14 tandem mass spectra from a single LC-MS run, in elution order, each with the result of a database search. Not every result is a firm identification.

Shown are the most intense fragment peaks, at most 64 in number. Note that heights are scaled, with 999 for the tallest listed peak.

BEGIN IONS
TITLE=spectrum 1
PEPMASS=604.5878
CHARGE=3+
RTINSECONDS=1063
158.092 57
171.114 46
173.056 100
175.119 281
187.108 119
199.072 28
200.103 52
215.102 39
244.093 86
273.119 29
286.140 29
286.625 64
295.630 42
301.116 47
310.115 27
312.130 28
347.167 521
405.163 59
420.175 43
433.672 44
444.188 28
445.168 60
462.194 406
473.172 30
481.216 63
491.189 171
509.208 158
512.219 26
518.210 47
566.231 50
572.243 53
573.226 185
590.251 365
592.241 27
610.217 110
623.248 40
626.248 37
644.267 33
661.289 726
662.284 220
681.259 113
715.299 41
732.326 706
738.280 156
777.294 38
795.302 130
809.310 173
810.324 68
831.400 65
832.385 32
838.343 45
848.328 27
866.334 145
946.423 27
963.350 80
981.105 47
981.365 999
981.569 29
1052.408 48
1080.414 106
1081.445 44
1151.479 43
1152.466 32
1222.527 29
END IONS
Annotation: 175.12 -> y1 +R; 347.17 -> y3 +GD; 462.19 -> y4 +N[Deamidated]; 590.25 -> y5 +Q; 295.63 -> y5²⁺; 661.29 -> y6 +A; 732.33 -> y7 +A; 831.40 -> y8 +V; 946.42 -> y9 +D; 173.06 -> b2 +GD; 244.09 -> b3 +A; 301.12 -> b4 +G; 509.21 -> b6 +AH; 566.23 -> b7 +G; 681.26 -> b8 +D; 738.28 -> b9 +G; 795.30 -> b10 +G; 866.33 -> b11 +A; 433.67 -> b11²⁺; 981.37 -> b12 +D; 491.19 -> b12²⁺; 1151.48 -> b14 +VA; 158.09 -> y1-NH3; 273.12 -> y2-NH3; 444.19 -> y4-H2O; 445.17 -> y4-NH3; 572.24 -> y5-H2O; 573.23 -> y5-NH3; 286.63 -> y5-H2O²⁺; 644.27 -> y6-NH3; 715.30 -> y7-NH3; 777.29 -> b10-H2O; 848.33 -> b11-H2O; 963.35 -> b12-H2O; 810.32 -> b19-H2O²⁺; 481.22 -> a6; 838.34 -> a11; 171.11 -> int VA; 187.11 -> int DV-CO; 200.10 -> int AQ; 215.10 -> int DV; 286.14 -> int ADV; 310.12 -> int HGD
Call: GDAGAHGDGGADVAAQN[Deamidated]GDR [99%]
Error: -2.8 ppm
Source protein: Trigger factor (tig, Q1LM61)
Position in protein: 156-175
Residues the ladder does not order: G1-D2, A5-H6, G18-D19

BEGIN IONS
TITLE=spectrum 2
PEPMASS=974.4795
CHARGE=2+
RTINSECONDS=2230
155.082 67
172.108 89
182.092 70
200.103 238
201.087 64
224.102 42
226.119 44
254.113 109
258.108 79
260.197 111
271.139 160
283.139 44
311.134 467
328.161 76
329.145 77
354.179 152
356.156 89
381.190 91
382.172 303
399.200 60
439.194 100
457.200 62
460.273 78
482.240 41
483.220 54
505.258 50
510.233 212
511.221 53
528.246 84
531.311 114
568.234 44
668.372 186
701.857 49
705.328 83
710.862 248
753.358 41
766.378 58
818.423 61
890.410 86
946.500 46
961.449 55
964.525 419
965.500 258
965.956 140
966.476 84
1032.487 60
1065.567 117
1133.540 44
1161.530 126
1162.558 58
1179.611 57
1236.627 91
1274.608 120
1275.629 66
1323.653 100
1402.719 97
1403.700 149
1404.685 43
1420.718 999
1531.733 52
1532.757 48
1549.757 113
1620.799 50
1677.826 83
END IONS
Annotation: 260.20 -> y2 +IK; 460.27 -> y4 +AE; 531.31 -> y5 +A; 668.37 -> y6 +H; 964.53 -> y9 +PAQ; 1065.57 -> y10 +T; 1179.61 -> y11 +N; 1236.63 -> y12 +G; 1323.65 -> y13 +S; 1420.72 -> y14 +P; 710.86 -> y14²⁺; 1549.76 -> y15 +E; 1620.80 -> y16 +A; 1677.83 -> y17 +G; 200.10 -> b2 +QA; 271.14 -> b3 +A; 328.16 -> b4 +G; 399.20 -> b5 +A; 528.25 -> b6 +E; 946.50 -> y9-H2O; 1402.72 -> y14-H2O; 1403.70 -> y14-NH3; 701.86 -> y14-H2O²⁺; 1531.73 -> y15-H2O; 766.38 -> y15-H2O²⁺; 182.09 -> b2-H2O; 254.11 -> b3-NH3; 311.13 -> b4-NH3; 381.19 -> b5-H2O; 382.17 -> b5-NH3; 510.23 -> b6-H2O; 511.22 -> b6-NH3; 172.11 -> a2; 965.96 -> prec-NH3²⁺; 201.09 -> int AE; 258.11 -> int GAE; 329.15 -> int AGAE; 356.16 -> int PSGN
Call: QAAGAEPSGNTPAQHAAEIK [99%]
Error: -0.1 ppm
Source protein: Extra-cytoplasmic Solute Receptor protein (bug, Q1LR19)
Position in protein: 288-307
Residues the ladder does not order: Q1-A2, P12-Q14, A17-E18, I19-K20

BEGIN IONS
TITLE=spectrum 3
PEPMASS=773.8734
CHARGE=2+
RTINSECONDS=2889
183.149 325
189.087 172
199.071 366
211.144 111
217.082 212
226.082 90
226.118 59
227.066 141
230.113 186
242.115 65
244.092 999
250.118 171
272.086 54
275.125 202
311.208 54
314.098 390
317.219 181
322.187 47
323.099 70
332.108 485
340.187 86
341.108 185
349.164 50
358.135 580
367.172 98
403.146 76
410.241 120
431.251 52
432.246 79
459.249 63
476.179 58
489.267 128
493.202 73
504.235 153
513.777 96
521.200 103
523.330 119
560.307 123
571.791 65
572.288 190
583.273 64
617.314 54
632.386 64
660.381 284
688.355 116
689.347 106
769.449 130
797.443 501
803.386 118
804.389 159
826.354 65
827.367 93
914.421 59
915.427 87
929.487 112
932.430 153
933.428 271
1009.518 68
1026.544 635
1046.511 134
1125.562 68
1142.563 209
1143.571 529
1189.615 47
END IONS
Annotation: 230.11 -> y2 +PN; 367.17 -> y3 +H; 504.24 -> y4 +H; 617.31 -> y5 +I; 688.36 -> y6 +A; 929.49 -> y9 +GAI; 1026.54 -> y10 +P; 513.78 -> y10²⁺; 1189.62 -> y11 +Y; 244.09 -> b2 +DQ; 358.14 -> b3 +N; 521.20 -> b4 +Y; 349.16 -> y3-H2O; 1009.52 -> y10-NH3; 226.08 -> b2-H2O; 227.07 -> b2-NH3; 341.11 -> b3-NH3; 493.20 -> a4; 226.12 -> int PGA; 322.19 -> int AIH; 410.24 -> int PGAIA; 459.25 -> int AIHH
Call: DQNYPGAIAIHHPN [99%]
Error: -0.1 ppm
Source protein: Protease 1 (P15636)
Position in protein: 343-356
Residues the ladder does not order: D1-Q2, G6-I8, P13-N14

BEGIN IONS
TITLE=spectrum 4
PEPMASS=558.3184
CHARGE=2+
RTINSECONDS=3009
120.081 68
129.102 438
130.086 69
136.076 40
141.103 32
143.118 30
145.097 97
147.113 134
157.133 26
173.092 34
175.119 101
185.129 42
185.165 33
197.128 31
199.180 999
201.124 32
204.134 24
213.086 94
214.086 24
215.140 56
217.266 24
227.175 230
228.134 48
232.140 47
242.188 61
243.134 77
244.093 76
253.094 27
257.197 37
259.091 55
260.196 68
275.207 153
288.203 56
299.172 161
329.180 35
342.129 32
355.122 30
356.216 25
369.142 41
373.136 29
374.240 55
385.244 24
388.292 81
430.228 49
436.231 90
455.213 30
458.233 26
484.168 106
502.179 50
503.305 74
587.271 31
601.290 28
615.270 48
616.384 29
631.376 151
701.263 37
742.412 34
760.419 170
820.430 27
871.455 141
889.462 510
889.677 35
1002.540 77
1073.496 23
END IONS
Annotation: 147.11 -> y1 +K; 275.21 -> y2 +K; 388.29 -> y3 +I; 631.38 -> y6 +GAD; 760.42 -> y7 +E; 889.46 -> y8 +E; 1002.54 -> y9 +I; 227.18 -> b2 +LI; 356.22 -> b3 +E; 129.10 -> y1-H2O; 130.09 -> y1-NH3; 257.20 -> y2-H2O; 742.41 -> y7-H2O; 871.46 -> y8-H2O; 436.23 -> y8-H2O²⁺; 199.18 -> a2; 215.14 -> int IE-CO; 242.19 -> int IK; 243.13 -> int IE; 244.09 -> int GAD; 259.09 -> int EE; 373.14 -> int EGAD
Call: LIEEGADIKK [99%]
Error: -1.0 ppm
Source protein: Succinate--CoA ligase [ADP-forming] subunit beta (sucC, Q1LR71)
Position in protein: 97-106
Residues the ladder does not order: G5-D7

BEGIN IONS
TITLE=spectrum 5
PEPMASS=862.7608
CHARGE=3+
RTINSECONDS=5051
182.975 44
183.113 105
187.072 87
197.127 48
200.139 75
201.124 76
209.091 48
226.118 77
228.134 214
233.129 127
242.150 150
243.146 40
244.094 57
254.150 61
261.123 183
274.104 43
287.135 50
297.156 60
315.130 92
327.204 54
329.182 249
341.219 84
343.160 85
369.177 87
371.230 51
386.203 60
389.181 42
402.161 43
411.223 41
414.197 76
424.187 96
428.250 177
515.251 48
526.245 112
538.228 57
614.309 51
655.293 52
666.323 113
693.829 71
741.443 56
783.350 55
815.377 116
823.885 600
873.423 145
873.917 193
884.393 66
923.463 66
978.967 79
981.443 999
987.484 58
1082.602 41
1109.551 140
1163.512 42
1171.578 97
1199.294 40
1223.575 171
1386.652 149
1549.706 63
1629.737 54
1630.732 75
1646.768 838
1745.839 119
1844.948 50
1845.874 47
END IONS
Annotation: 526.25 -> y4; 655.29 -> y5 +E; 783.35 -> y6 +Q; 884.39 -> y7 +T; 981.44 -> y8 +P; 1109.55 -> y9 +K; 1223.58 -> y10 +N; 1386.65 -> y11 +Y; 693.83 -> y11²⁺; 1549.71 -> y12 +Y; 1646.77 -> y13 +P; 823.89 -> y13²⁺; 1745.84 -> y14 +V; 873.42 -> y14²⁺; 228.13 -> b3 +VGA; 343.16 -> b4 +N[Deamidated]; 414.20 -> b5 +A; 614.31 -> b7 +SL; 1629.74 -> y13-NH3; 815.38 -> y13-NH3²⁺; 1171.58 -> y20-NH3²⁺; 200.14 -> a3; 386.20 -> a5; 183.11 -> int SL-H2O; 187.07 -> int AN[Deamidated]; 197.13 -> int VP; 201.12 -> int SL; 233.13 -> int PY-CO; 242.15 -> int LQ; 243.15 -> int NK; 244.09 -> int GAN[Deamidated]; 261.12 -> int PY; 274.10 -> int N[Deamidated]AS; 315.13 -> int QEG; 327.20 -> int QVV; 329.18 -> int SLQ; 341.22 -> int LQV; 424.19 -> int PYY; 428.25 -> int SLQV; 538.23 -> int PYYN; 666.32 -> int PYYNK; 873.92 -> y14²⁺ isotope; 1630.73 -> y13-NH3 isotope
Call: VGAN[Deamidated]ASLQVVPYYNKPTQEGMYR [98%]
Error: +0.8 ppm
Source protein: 4-hydroxy-tetrahydrodipicolinate synthase (dapA, Q1LPH2)
Position in protein: 97-119
Residues the ladder does not order: V1-A3, S6-L7, Q8-V9, G20-R23

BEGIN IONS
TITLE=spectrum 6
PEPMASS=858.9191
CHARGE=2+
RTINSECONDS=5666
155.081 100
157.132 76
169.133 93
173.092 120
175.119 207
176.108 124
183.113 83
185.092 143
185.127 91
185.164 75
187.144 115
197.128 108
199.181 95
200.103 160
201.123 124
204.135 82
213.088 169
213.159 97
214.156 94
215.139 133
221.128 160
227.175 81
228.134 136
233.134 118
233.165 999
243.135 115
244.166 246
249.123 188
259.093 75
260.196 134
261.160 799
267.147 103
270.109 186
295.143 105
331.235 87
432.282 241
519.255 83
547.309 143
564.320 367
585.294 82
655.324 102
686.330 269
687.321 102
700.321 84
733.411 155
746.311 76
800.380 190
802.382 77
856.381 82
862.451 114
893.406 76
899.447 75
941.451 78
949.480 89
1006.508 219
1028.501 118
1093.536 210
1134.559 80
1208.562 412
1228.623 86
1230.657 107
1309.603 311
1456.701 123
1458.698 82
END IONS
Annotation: 260.20 -> y2 +LK; 331.24 -> y3 +A; 432.28 -> y4 +T; 547.31 -> y5 +D; 733.41 -> y7 +SV; 862.45 -> y8 +E; 949.48 -> y9 +S; 1006.51 -> y10 +G; 1093.54 -> y11 +S; 1208.56 -> y12 +N[Deamidated]; 1309.60 -> y13 +T; 1456.70 -> y14 +F; 802.38 -> y15²⁺ +F; 261.16 -> b2 +IF; 233.17 -> a2; 155.08 -> int TA-H2O; 157.13 -> int AL-CO; 173.09 -> int TA; 185.13 -> int AL; 221.13 -> int FT-CO; 249.12 -> int FT; 267.15 -> int FF-CO; 295.14 -> int FF
Call: IFFTN[Deamidated]SGSESVDTALK [99%]
Error: -1.0 ppm
Source protein: Beta-alanine-pyruvate aminotransferase (aptA, Q1LRY5)
Position in protein: 108-123
Residues the ladder does not order: S10-V11, L15-K16

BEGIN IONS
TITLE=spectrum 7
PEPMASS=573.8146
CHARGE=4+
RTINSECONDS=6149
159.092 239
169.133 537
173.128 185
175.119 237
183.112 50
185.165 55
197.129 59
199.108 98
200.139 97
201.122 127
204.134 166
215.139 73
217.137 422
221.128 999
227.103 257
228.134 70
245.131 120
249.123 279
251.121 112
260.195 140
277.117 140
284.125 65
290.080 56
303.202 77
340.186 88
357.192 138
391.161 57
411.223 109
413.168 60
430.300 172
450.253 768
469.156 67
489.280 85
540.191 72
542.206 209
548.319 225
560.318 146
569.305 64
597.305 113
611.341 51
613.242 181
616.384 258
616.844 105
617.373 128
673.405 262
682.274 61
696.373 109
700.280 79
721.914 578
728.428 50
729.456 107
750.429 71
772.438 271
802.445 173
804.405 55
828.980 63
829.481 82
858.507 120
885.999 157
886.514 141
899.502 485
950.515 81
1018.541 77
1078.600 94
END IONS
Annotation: 175.12 -> y1 +R; 728.43 -> y6; 548.32 -> y9²⁺ +PNR; 616.84 -> y10²⁺ +H; 721.91 -> y12²⁺ +PL; 772.44 -> y13²⁺ +T; 828.98 -> y14²⁺ +L; 886.00 -> y15²⁺ +N; 950.52 -> y16²⁺ +E; 245.13 -> b2 +IM; 1078.60 -> y9-NH3; 217.14 -> a2; 569.31 -> prec-NH3⁴⁺; 391.16 -> int FEN; 829.48 -> y14²⁺ isotope
Call: IMFENLTPLHPNRPLTLER selected as M+1 [99%]
Source protein: Transcription termination factor Rho (rho, Q1LLG2)
Position in protein: 131-149
Residues the ladder does not order: I1-M2, P8-L9, P11-R13, P14-E18

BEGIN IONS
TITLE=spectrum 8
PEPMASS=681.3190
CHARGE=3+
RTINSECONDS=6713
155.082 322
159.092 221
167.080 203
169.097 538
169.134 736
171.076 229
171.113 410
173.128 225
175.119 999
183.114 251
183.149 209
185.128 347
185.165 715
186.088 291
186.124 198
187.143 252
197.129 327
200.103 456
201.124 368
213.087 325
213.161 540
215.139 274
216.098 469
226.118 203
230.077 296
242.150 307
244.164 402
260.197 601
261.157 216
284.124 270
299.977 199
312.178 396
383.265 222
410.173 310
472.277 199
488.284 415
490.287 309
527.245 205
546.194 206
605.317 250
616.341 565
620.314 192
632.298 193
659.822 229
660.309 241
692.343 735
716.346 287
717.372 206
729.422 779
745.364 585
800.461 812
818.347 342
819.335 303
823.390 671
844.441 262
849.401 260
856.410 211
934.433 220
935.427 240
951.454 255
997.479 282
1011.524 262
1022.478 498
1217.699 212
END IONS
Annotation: 260.20 -> y2 +IK; 490.29 -> y4 +TE; 605.32 -> y5 +D; 692.34 -> y6 +S; 823.39 -> y7 +M; 951.45 -> y8 +Q; 1022.48 -> y9 +A; 856.41 -> y16²⁺; 216.10 -> b2 +TN; 472.28 -> y4-H2O; 934.43 -> y8-NH3; 818.35 -> b8-H2O
Call: TNN[Deamidated]SVMSTIAAQMSDTEIK [85%]; none of these [15%]
Error: +0.4 ppm
Source protein: Cytochrome c4 (Rmet_3284, Q1LI70)
Position in protein: 191-209
Residues the ladder does not order: T1-N2, S4-A10, T16-E17, I18-K19

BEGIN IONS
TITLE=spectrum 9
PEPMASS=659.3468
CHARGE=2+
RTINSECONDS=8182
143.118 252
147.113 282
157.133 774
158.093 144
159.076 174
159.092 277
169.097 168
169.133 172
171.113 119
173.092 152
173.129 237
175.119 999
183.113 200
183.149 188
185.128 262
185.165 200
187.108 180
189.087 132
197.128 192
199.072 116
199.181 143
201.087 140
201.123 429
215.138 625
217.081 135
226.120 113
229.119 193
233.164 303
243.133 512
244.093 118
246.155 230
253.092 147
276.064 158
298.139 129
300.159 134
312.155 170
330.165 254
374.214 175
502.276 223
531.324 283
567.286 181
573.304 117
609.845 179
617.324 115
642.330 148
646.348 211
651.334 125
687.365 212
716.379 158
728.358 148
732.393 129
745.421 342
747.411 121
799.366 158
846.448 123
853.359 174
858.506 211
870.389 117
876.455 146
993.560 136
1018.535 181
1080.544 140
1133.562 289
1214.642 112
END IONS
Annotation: 175.12 -> y1 +R; 531.32 -> y4 +KLD; 646.35 -> y5 +D; 745.42 -> y6 +V; 858.51 -> y7 +L; 1018.54 -> y8 +C[Carbamidomethyl]; 1133.56 -> y9 +D; 567.29 -> y9²⁺; 185.13 -> b2 +AI; 300.16 -> b3 +D; 158.09 -> y1-NH3; 157.13 -> a2
Call: AIDC[Carbamidomethyl]LVDKLDR [99%]
Error: +2.4 ppm
Source protein: Ribosome hibernation promoting factor (rpoX, Q1LRN8)
Position in protein: 78-88
Residues the ladder does not order: A1-I2, K8-D10

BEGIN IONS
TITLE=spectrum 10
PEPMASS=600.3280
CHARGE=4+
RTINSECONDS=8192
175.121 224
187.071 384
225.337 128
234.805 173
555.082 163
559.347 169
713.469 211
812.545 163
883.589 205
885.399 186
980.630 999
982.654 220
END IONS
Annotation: 175.12 -> y1 +R; 713.47 -> y6; 812.55 -> y7 +V; 883.59 -> y8 +A; 980.63 -> y9 +P; 559.35 -> y10²⁺ +H; 187.07 -> b2 +AD
Call: ADN[Deamidated]AVAHLYDPLHPAVLQLIAR [90%]
Error: +1.0 ppm
Source protein: Phosphoenolpyruvate-protein phosphotransferase (ptsI, Q1LRU4)
Position in protein: 481-502
Residues the ladder does not order: A1-D2, N3-L12, L17-A21

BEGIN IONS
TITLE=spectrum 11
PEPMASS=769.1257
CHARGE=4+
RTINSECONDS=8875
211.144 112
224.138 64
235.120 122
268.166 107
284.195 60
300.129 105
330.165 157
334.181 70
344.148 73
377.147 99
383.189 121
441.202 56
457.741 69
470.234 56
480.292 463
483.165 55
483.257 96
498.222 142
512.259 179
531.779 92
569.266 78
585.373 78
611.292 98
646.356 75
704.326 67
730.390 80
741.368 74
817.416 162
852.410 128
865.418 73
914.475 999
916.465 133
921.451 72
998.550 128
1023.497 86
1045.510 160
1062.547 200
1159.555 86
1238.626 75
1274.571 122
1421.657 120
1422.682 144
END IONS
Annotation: 480.29 -> y4; 730.39 -> y6 +SY; 817.42 -> y7 +S; 914.48 -> y8 +P; 457.74 -> y8²⁺; 1045.51 -> y9 +M; 1159.56 -> y10 +N; 1274.57 -> y11 +D; 1421.66 -> y12 +F; 483.26 -> b6; 235.12 -> int PH; 268.17 -> int PAV; 284.20 -> int LLG; 300.13 -> int GNQ; 344.15 -> int N[Deamidated]DL; 377.15 -> int FDN; 498.22 -> int PAVN[Deamidated]D
Call: GSAPAVN[Deamidated]DLLGNQIGLMFDNMPSSYPHVK [40%]; GSAPAVNDLLGN[Deamidated]QIGLMFDNMPSSYPHVK [30%]; GSAPAVNDLLGNQIGLMFDNMPSSYPHVK selected as M+1 [10%]; GSAPAVNDLLGNQ[Deamidated]IGLMFDNMPSSYPHVK [5%]
The 1 Da shift has two readings: isotope or deamidation.
Source protein: Extra-cytoplasmic Solute Receptor (bug, Q1LH33)
Position in protein: 197-225

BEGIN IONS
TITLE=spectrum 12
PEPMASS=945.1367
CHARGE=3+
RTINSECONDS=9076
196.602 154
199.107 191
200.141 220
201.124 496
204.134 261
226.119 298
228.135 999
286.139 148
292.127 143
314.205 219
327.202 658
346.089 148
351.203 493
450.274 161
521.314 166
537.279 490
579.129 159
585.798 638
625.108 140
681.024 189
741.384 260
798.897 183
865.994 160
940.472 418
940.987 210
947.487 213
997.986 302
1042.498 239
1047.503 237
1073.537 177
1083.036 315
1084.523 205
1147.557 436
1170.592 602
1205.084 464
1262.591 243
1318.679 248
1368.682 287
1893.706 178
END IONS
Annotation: 204.13 -> y2 +GK; 351.20 -> y3 +F; 450.27 -> y4 +V; 521.31 -> y5 +A; 741.38 -> y7 +GY; 1073.54 -> y10 +QGF; 537.28 -> y10²⁺; 1170.59 -> y11 +P; 585.80 -> y11²⁺; 1368.68 -> y13 +PT; 228.14 -> b2 +IN; 327.20 -> b3 +V; 200.14 -> a2; 199.11 -> int PT; 226.12 -> int PQ; 286.14 -> int SPT; 292.13 -> int GYA
Call: INVVDNDFLNFSSPTPQGFGYAVFGK [90%]
Error: +4.4 ppm
Source protein: Peptidyl-prolyl cis-trans isomerase (ppiB, Q1LPF8)
Position in protein: 102-127
Residues the ladder does not order: I1-N2, V4-S13, P14-T15, Q17-F19, G20-Y21, G25-K26

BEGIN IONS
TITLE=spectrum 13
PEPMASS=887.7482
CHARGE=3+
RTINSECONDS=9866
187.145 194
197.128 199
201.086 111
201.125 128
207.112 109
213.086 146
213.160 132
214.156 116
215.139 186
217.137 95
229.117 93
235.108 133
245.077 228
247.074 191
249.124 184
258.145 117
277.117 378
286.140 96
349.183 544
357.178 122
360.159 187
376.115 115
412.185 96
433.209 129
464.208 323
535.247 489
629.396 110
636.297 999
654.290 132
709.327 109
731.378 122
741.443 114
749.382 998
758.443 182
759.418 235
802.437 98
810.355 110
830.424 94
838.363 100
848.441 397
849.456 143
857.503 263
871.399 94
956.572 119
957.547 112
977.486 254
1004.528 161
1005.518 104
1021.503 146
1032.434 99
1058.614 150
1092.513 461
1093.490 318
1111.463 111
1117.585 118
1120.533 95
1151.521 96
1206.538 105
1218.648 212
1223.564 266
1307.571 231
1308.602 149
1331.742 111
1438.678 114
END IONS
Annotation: 349.18 -> y3 +SSR; 464.21 -> y4 +D; 535.25 -> y5 +A; 636.30 -> y6 +T; 749.38 -> y7 +L; 848.44 -> y8 +V; 977.49 -> y9 +E; 1092.51 -> y10 +D; 1223.56 -> y11 +M; 277.12 -> b2 +FE; 709.33 -> b6; 838.36 -> b7 +E; 1111.46 -> b10 +N[Deamidated]GT; 1438.68 -> b13 +LTL; 731.38 -> y7-H2O; 830.42 -> y8-H2O; 1206.54 -> b11-H2O; 1307.57 -> b12-H2O; 249.12 -> a2; 187.15 -> int TL-CO; 197.13 -> int TL-H2O; 201.13 -> int LD-CO; 213.16 -> int VL; 215.14 -> int TL; 229.12 -> int LD; 245.08 -> int DE; 247.07 -> int MD; 286.14 -> int GLD; 360.16 -> int LMD; 376.12 -> int MDE; 433.21 -> int FGLD
Call: FEFGLDEN[Deamidated]GTLTLMDEVLTADSSR [90%]
Error: +2.4 ppm
Source protein: Phosphoribosylaminoimidazole-succinocarboxamide synthase (purC, Q1LR36)
Position in protein: 210-233
Residues the ladder does not order: F1-E2, F3-D6, N8-T10, L11-L13, S22-R24

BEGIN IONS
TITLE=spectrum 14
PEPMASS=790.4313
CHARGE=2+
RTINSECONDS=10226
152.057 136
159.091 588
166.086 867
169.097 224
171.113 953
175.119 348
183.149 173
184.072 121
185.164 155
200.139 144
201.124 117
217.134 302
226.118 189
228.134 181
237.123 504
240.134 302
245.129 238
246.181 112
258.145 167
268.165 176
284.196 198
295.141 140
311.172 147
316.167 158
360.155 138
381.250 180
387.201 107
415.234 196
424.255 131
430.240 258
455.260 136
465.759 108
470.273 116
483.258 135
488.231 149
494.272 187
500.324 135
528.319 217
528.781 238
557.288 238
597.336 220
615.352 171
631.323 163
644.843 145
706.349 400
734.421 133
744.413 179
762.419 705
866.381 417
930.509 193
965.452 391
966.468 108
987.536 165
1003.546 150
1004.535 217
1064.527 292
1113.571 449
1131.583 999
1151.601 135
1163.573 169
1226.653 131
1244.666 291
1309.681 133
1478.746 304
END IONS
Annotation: 166.09 -> y1 +F; 237.12 -> y2 +A; 245.13 -> b2 +FP; 415.23 -> b4 +IG; 528.32 -> b5 +I; 615.35 -> b6 +S; 762.42 -> b7 +F; 930.51 -> b9 +PA; 987.54 -> b10 +G; 1131.58 -> b12 +SG; 1244.67 -> b13 +L; 597.34 -> b6-H2O; 744.41 -> b7-H2O; 1113.57 -> b12-H2O; 1226.65 -> b13-H2O; 217.13 -> a2; 500.32 -> a5; 734.42 -> a7; 226.12 -> int PAG; 240.13 -> int GIS-H2O; 258.15 -> int GIS; 268.17 -> int PIG; 284.20 -> int IGI; 316.17 -> int FPA; 381.25 -> int PIGI; 483.26 -> int PAGSGL
Call: FPIGISFPAGSGLVAF [98%]
Error: +2.2 ppm
Source protein: Aconitate hydratase B (acnB, Q1LCH1)
Position in protein: 505-520
Residues the ladder does not order: F1-P2, I3-G4, P8-A9, S11-G12

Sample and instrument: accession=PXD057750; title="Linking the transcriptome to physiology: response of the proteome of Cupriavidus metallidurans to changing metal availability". Species of origin: Cupriavidus metallidurans CH34. Sample conditions: medium: Tris-buffered mineral salt medium with sodium gluconate. The enzyme used for digestion was trypsin. Spectra were recorded on Orbitrap Exploris 480 using HCD fragmentation.